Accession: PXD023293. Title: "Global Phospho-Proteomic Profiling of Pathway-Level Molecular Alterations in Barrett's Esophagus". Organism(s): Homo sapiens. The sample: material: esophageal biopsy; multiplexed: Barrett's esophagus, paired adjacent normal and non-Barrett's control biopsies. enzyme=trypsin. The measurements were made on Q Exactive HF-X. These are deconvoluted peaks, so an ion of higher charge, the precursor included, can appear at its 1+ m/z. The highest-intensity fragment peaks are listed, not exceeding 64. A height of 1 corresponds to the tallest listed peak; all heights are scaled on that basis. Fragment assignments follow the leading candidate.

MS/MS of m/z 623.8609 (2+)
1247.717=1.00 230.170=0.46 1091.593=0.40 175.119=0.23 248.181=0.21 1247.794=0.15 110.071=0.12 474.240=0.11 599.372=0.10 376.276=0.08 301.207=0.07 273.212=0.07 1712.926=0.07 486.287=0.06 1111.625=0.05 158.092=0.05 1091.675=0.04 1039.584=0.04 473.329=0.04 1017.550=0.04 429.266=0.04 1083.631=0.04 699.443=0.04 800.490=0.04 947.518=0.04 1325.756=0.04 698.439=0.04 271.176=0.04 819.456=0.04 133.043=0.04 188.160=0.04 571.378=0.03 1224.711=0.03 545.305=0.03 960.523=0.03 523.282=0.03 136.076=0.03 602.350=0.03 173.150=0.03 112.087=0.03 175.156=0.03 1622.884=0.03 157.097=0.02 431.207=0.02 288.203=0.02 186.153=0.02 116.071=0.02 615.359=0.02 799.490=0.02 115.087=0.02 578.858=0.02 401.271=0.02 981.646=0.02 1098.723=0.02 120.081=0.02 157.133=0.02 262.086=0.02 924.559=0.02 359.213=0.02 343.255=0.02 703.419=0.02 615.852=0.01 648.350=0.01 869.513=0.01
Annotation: 175.12 y1+, 288.20 y2+, 648.35 y5+, 301.21 b1+, 429.27 b2+, 486.29 b3+, 599.37 b4+, 698.44 b5+, 799.49 b6+, 158.09 y1-NH3+, 271.18 y2-NH3+, 431.21 y3-NH3+, 273.21 a1+, 401.27 a2+, 571.38 a4+, 112.09 imm R-NH3, 133.04 imm C(cam), 230.17 tag ion
Peptide matches:
1. [+229.1629]-AQGIVTC[+57.0215]LR (99%)
Formula: C50[13C]4H96N15[15N]O15S | Explained intensity: 30% | Bond coverage: 8 of 8 | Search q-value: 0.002 | Organism: Homo sapiens | Neutral mass: 1245.707 Da